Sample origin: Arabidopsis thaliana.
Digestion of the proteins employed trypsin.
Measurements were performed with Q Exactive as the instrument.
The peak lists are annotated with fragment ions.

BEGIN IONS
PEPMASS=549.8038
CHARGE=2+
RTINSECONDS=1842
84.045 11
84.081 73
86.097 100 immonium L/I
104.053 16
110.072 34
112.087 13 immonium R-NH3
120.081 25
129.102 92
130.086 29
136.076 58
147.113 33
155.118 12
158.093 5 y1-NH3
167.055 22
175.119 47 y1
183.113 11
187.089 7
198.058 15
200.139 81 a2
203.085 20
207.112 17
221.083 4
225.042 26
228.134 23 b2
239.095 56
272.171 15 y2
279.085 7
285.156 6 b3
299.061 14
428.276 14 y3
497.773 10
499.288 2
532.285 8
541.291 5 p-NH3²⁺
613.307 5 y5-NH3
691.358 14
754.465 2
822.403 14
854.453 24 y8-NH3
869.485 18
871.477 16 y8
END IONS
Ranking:
1. NIGALSDRPR: 99%
Modified residues: none
Molecular formula: C45H79N17O15
Precursor mass error: -1.0 ppm
Cleavages seen: 5 of 9
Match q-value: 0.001
Precursor neutral mass: 1097.593 Da
Residues whose order the peaks leave open: N1-I2, A4-D7